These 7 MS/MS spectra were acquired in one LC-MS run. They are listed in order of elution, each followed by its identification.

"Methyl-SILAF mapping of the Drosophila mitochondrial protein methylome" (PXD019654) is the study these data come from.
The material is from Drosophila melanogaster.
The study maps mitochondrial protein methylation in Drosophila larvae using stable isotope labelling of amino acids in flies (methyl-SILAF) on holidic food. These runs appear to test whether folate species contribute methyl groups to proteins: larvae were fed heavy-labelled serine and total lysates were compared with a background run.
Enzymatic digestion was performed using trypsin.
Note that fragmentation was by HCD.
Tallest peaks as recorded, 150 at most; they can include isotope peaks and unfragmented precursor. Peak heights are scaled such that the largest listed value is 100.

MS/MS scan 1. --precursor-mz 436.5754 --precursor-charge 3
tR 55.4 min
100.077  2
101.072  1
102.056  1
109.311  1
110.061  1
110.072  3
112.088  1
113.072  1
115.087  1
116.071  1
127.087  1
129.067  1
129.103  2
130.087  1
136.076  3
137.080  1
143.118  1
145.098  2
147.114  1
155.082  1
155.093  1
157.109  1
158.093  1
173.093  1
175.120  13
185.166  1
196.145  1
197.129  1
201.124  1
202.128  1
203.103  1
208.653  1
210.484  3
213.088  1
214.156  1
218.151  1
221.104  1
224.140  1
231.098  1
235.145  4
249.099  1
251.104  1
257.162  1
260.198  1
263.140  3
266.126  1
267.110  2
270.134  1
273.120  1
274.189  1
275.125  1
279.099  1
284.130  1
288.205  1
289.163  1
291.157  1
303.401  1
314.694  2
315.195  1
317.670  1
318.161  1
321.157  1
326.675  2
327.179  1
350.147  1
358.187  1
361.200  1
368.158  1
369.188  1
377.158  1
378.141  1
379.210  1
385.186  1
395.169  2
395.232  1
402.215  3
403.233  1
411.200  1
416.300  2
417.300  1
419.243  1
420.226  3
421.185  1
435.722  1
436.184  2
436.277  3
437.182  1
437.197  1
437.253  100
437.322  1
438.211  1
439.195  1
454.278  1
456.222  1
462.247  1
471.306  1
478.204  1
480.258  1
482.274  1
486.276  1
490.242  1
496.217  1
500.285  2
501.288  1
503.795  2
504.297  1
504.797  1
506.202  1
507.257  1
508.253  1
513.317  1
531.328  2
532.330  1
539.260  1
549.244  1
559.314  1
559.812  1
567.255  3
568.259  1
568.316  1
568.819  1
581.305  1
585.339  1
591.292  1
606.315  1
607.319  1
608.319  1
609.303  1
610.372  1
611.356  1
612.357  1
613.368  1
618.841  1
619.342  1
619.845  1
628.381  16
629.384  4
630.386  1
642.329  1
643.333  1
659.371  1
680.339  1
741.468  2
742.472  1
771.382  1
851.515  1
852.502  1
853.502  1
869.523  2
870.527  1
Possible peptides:
#1 ATEHQIPDRLK | 99%
PTMs: none
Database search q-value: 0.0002
Cleavage: one end was not made by the enzyme
Order taken from the database: none
Fragment assignments: 147.114 [y1] | 260.198 [y2] | 416.300 [y3] | 208.653 [y3++] | 531.328 [y4] | 628.381 [y5] | 314.694 [y5++] | 741.468 [y6] | 869.523 [y7] | 503.795 [y8++] | 568.316 [y9++] | 618.841 [y10++] | 173.093 [b2] | 439.195 [b4] | 567.255 [b5] | 284.130 [b5++] | 680.339 [b6] | 581.305 [b10++] | 129.103 [y1-H2O] | 130.087 [y1-NH3] | 513.317 [y4-H2O] | 257.162 [y4-H2O++] | 610.372 [y5-H2O] | 611.356 [y5-NH3] | 851.515 [y7-H2O] | 852.502 [y7-NH3] | 559.314 [y9-H2O++] | 155.082 [b2-H2O] | 421.185 [b4-H2O] | 549.244 [b5-H2O] | 275.125 [b5-H2O++] | 145.098 [a2] | 411.200 [a4] | 539.260 [a5] | 203.103 [internal TE-CO] | 213.088 [internal PD] | 231.098 [internal TE] | 249.099 [internal EH-H2O] | 266.126 [internal HQ] | 267.110 [internal EH] | 350.147 [internal TEH-H2O] | 368.158 [internal TEH] | 369.188 [internal PDR] | 377.158 [internal EHQ-H2O] | 379.210 [internal HQI] | 395.169 [internal EHQ] | 482.274 [internal IPDR] | 496.217 [internal TEHQ] | 508.253 [internal EHQI] | 101.072 [imm. Q] | 102.056 [imm. E] | 110.072 [imm. H] | 112.088 [imm. R-NH3] | 315.195 [y5++ isotope] | 417.300 [y3 isotope] | 504.297 [y8++ isotope] | 504.797 [y8++ 2nd isotope] | 532.330 [y4 isotope] | 559.812 [y9-H2O++ isotope] | 568.259 [b5 isotope] | 568.819 [y9++ isotope] | 612.357 [y5-NH3 isotope] | 619.342 [y10++ isotope] | 619.845 [y10++ 2nd isotope] | 629.384 [y5 isotope] | 630.386 [y5 2nd isotope] | 742.472 [y6 isotope] | 853.502 [y7-NH3 isotope] | 870.527 [y7 isotope]

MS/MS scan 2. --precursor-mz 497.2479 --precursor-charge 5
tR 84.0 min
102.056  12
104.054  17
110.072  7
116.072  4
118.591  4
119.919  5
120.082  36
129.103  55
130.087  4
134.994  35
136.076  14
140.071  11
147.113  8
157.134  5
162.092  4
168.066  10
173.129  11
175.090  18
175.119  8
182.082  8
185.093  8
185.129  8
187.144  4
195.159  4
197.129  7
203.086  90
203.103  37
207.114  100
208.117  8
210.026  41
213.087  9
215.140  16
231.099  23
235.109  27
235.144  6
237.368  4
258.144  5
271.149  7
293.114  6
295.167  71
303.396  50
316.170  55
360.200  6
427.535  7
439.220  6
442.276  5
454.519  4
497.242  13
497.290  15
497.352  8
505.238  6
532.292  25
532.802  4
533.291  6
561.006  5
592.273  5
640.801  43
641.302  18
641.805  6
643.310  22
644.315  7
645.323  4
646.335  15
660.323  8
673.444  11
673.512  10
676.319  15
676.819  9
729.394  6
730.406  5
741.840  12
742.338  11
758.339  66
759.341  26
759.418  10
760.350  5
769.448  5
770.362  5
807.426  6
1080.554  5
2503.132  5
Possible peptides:
#1 TEEIKIEGVMAPHDRDFGHSGR picked at isotope +1 | 90%
PTMs: none
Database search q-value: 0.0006
Order taken from the database: T1-E2, E3-V9, H13-D16, F17-G21
Fragment assignments: 175.119 [y1] | 660.323 [y6] | 592.273 [y10++] | 640.801 [y11++] | 427.535 [y11+++] | 676.319 [y12++] | 741.840 [y13++] | 231.099 [b2] | 213.087 [b2-H2O] | 203.103 [a2] | 102.056 [imm. E] | 104.054 [imm. M] | 110.072 [imm. H] | 120.082 [imm. F] | 641.302 [y11++ isotope] | 641.805 [y11++ 2nd isotope] | 676.819 [y12++ isotope] | 742.338 [y13++ isotope]

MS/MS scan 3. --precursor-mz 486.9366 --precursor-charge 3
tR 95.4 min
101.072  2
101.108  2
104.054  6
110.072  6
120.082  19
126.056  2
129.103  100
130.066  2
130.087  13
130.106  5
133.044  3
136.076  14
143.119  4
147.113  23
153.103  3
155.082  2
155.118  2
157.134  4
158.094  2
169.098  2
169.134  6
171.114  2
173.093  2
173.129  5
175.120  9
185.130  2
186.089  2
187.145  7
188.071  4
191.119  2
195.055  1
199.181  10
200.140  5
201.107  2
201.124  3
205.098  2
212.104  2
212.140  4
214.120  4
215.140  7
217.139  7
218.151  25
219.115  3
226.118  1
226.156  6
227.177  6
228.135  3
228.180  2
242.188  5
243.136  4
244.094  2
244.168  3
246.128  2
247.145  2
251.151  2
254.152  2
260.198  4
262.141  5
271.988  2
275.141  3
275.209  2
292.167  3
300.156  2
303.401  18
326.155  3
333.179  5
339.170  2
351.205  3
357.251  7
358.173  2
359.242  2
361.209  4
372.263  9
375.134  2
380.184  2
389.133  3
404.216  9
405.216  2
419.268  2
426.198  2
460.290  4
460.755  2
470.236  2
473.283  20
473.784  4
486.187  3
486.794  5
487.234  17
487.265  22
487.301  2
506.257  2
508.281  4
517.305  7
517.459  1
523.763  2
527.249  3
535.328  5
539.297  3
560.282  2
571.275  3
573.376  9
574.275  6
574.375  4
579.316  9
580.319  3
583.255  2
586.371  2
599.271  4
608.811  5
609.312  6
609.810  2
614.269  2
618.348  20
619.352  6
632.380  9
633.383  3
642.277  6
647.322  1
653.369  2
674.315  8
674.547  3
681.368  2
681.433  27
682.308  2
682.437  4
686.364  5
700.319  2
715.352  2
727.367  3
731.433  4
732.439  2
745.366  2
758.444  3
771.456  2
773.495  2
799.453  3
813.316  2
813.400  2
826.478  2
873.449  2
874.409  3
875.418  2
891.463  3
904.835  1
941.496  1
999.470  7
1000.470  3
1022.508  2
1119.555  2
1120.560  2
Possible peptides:
#1 IKPPMC[+57.0215]ITLADAK picked at isotope +1 | 99%
PTMs: carbamidomethylation on C6
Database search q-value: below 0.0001
Order taken from the database: I1-K2
Fragment assignments: 147.113 [y1] | 218.151 [y2] | 333.179 [y3] | 404.216 [y4] | 517.305 [y5] | 618.348 [y6] | 731.433 [y7] | 891.463 [y8] | 1022.508 [y9] | 1119.555 [y10] | 560.282 [y10++] | 608.811 [y11++] | 242.188 [b2] | 727.367 [b6] | 941.496 [b8] | 129.103 [y1-H2O] | 130.087 [y1-NH3] | 200.140 [y2-H2O] | 201.124 [y2-NH3] | 873.449 [y8-H2O] | 419.268 [b4-NH3] | 300.156 [internal LAD] | 326.155 [internal PPM] | 389.133 [internal PMC[+57.0215]] | 486.187 [internal PPMC[+57.0215]] | 599.271 [internal PPMC[+57.0215]I] | 700.319 [internal PPMC[+57.0215]IT] | 101.108 [imm. K] | 104.054 [imm. M] | 133.044 [imm. C(cam)] | 130.106 [y1-H2O isotope] | 405.216 [y4 isotope] | 609.312 [y11++ isotope] | 609.810 [y11++ 2nd isotope] | 619.352 [y6 isotope] | 732.439 [y7 isotope] | 1120.560 [y10 isotope]

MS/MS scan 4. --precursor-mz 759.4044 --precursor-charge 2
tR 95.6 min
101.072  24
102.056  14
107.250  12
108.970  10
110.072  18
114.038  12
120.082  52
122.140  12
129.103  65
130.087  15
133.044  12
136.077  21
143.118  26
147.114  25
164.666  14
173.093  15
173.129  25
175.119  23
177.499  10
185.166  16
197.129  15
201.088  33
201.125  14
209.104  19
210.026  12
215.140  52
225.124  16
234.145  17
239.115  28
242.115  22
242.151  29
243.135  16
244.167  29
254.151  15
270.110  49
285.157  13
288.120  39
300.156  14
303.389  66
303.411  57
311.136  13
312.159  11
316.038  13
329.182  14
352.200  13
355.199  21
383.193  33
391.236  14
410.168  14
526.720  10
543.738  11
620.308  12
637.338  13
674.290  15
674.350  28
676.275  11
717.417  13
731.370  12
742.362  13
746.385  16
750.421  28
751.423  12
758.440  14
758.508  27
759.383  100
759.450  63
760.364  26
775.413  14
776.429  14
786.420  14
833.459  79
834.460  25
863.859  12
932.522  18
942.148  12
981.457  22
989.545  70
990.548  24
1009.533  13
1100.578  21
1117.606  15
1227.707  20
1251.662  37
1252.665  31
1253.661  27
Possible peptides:
#1 AESIQGVGGTVQFPK | 99%
PTMs: none
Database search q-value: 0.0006
Cleavage: one end was not made by the enzyme
Order taken from the database: A1-E2, G9-Q12
Fragment assignments: 147.114 [y1] | 244.167 [y2] | 391.236 [y3] | 776.429 [y7] | 833.459 [y8] | 932.522 [y9] | 989.545 [y10] | 1117.606 [y11] | 201.088 [b2] | 288.120 [b3] | 129.103 [y1-H2O] | 130.087 [y1-NH3] | 1100.578 [y11-NH3] | 270.110 [b3-H2O] | 383.193 [b4-H2O] | 173.093 [a2] | 285.157 [internal QGV] | 329.182 [internal SIQ] | 101.072 [imm. Q] | 102.056 [imm. E] | 120.082 [imm. F] | 834.460 [y8 isotope] | 990.548 [y10 isotope]

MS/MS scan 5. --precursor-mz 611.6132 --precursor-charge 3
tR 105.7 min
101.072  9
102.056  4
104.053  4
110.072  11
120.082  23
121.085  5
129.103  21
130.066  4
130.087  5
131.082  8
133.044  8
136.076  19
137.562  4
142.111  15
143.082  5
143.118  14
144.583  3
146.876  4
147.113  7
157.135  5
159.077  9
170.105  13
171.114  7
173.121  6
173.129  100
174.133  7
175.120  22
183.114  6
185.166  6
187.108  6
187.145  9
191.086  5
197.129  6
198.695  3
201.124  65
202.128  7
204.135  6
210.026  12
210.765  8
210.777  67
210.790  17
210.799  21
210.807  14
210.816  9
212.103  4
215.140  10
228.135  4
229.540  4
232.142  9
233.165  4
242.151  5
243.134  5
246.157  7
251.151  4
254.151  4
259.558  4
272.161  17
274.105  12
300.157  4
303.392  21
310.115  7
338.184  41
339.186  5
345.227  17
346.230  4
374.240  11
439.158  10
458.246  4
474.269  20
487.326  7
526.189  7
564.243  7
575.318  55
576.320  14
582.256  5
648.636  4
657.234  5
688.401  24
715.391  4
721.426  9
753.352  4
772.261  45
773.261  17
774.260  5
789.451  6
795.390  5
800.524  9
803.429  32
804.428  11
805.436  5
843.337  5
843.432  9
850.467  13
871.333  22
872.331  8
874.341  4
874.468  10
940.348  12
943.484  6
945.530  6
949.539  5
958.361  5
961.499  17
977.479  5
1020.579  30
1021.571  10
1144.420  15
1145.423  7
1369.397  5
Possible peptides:
#1 DGHESMDVSADLTELGR picked at isotope +1 | 99%
PTMs: none
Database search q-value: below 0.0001
Order taken from the database: D1-H3
Fragment assignments: 175.120 [y1] | 232.142 [y2] | 345.227 [y3] | 474.269 [y4] | 575.318 [y5] | 688.401 [y6] | 803.429 [y7] | 874.468 [y8] | 961.499 [y9] | 310.115 [b3] | 439.158 [b4] | 526.189 [b5] | 657.234 [b6] | 772.261 [b7] | 871.333 [b8] | 958.361 [b9] | 1144.420 [b11] | 943.484 [y9-H2O] | 753.352 [y14-NH3++] | 940.348 [b9-H2O] | 843.337 [a8] | 274.105 [internal SAD] | 300.157 [internal ADL] | 102.056 [imm. E] | 104.053 [imm. M] | 110.072 [imm. H] | 346.230 [y3 isotope] | 576.320 [y5 isotope] | 773.261 [b7 isotope] | 774.260 [b7 2nd isotope] | 804.428 [y7 isotope] | 805.436 [y7 2nd isotope] | 872.331 [b8 isotope] | 1145.423 [b11 isotope]

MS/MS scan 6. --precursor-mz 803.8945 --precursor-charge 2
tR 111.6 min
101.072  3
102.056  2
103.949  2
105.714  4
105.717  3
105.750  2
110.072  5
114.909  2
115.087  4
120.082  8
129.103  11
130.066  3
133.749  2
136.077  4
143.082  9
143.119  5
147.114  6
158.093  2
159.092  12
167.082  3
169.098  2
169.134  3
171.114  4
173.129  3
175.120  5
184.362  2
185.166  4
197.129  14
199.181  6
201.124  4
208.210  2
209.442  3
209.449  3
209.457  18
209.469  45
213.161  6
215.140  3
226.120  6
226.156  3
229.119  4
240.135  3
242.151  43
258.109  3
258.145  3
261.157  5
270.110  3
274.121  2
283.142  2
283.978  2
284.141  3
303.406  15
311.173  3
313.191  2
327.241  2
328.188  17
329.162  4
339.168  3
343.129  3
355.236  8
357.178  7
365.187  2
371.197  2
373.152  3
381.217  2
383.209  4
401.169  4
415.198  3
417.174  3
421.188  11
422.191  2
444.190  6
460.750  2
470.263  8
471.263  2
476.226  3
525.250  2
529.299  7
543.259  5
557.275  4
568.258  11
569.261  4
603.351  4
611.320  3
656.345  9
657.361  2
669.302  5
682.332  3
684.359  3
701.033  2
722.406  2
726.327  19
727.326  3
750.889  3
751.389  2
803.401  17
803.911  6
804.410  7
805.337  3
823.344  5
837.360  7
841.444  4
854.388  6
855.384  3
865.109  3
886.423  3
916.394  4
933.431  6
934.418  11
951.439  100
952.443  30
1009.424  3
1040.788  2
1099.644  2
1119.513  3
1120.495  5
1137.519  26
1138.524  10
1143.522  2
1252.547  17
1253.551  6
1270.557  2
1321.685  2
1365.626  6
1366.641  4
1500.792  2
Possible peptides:
#1 AAVLDWPQGTFC[+57.0215]NK | 99%
PTMs: carbamidomethylation on C12
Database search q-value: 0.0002
Cleavage: one end was not made by the enzyme
Order taken from the database: none
Fragment assignments: 147.114 [y1] | 261.157 [y2] | 421.188 [y3] | 568.258 [y4] | 669.302 [y5] | 726.327 [y6] | 854.388 [y7] | 951.439 [y8] | 476.226 [y8++] | 1137.519 [y9] | 1252.547 [y10] | 1365.626 [y11] | 143.082 [b2] | 242.151 [b3] | 355.236 [b4] | 470.263 [b5] | 656.345 [b6] | 129.103 [y1-H2O] | 837.360 [y7-NH3] | 933.431 [y8-H2O] | 934.418 [y8-NH3] | 1119.513 [y9-H2O] | 1120.495 [y9-NH3] | 115.087 [a2] | 327.241 [a4] | 143.119 [internal AV-CO] | 171.114 [internal AV] | 185.166 [internal VL-CO] | 201.124 [internal LD-CO] | 213.161 [internal VL] | 226.120 [internal PQ] | 229.119 [internal LD] | 283.142 [internal PQG] | 284.141 [internal WP] | 328.188 [internal VLD] | 415.198 [internal LDW] | 101.072 [imm. Q] | 120.082 [imm. F] | 159.092 [imm. W] | 422.191 [y3 isotope] | 471.263 [b5 isotope] | 569.261 [y4 isotope] | 727.326 [y6 isotope] | 855.384 [y7 isotope] | 952.443 [y8 isotope] | 1138.524 [y9 isotope] | 1253.551 [y10 isotope] | 1366.641 [y11 isotope]

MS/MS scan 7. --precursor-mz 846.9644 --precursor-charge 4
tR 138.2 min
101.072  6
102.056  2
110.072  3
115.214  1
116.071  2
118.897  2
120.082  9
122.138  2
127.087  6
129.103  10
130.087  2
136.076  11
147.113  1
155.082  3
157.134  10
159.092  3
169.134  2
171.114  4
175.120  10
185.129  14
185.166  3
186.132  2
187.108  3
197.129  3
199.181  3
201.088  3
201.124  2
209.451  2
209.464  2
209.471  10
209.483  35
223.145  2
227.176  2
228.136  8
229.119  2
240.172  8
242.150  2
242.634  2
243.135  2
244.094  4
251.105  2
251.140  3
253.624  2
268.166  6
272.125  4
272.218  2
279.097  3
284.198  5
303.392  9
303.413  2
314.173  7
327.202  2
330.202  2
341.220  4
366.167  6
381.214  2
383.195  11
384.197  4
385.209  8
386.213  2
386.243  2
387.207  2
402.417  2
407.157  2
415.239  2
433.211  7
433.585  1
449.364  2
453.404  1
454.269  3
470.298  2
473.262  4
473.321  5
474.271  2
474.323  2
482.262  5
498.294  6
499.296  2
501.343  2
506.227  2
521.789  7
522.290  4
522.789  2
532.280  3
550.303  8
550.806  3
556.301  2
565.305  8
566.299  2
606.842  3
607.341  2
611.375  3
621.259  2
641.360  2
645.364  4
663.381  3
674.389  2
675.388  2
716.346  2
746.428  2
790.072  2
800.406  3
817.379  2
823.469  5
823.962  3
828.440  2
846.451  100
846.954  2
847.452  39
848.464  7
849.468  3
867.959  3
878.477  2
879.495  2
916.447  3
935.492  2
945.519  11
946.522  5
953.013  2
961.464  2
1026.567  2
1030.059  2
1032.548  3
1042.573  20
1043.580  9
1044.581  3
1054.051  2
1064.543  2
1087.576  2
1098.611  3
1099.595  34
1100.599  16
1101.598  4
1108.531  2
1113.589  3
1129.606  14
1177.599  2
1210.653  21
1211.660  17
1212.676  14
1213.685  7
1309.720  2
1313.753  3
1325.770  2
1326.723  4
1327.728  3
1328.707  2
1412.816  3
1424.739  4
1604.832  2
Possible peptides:
#1 LAEALLEKETLDYDQVVQLIGPPPYDLGKR picked at isotope +1 | 85%
#2 LAEALLEKETLDYDQVVQ[+0.9840]LIGPPPYDLGKR | 5%
#3 LAEALLEKETLDYDQ[+0.9840]VVQLIGPPPYDLGKR | 5%
PTMs: none
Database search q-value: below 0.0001
Order taken from the database: L1-A2, E7-T10, L11-D12, Y13-Q18, Y25-D26, L27-K29
Fragment assignments for the leading candidate: 175.120 [y1] | 473.321 [y4] | 251.140 [y6+++] | 945.519 [y8] | 473.262 [y8++] | 1042.573 [y9] | 521.789 [y9++] | 1099.595 [y10] | 550.303 [y10++] | 606.842 [y11++] | 1325.770 [y12] | 663.381 [y12++] | 185.129 [b2] | 314.173 [b3] | 385.209 [b4] | 498.294 [b5] | 611.375 [b6] | 1098.611 [b10] | 1326.723 [b12] | 157.134 [a2] | 470.298 [a5] | 268.166 [internal IGP] | 272.125 [internal AEA] | 284.198 [internal LIG] | 327.202 [internal QVV] | 341.220 [internal VQL] | 407.157 [internal YDQ] | 506.227 [internal YDQV] | 101.072 [imm. Q] | 102.056 [imm. E] | 136.076 [imm. Y] | 186.132 [b2 isotope] | 386.213 [b4 isotope] | 474.323 [y4 isotope] | 499.296 [b5 isotope] | 522.290 [y9++ isotope] | 522.789 [y9++ 2nd isotope] | 550.806 [y10++ isotope] | 607.341 [y11++ isotope] | 946.522 [y8 isotope] | 1043.580 [y9 isotope] | 1044.581 [y9 2nd isotope] | 1100.599 [y10 isotope] | 1101.598 [y10 2nd isotope] | 1327.728 [b12 isotope]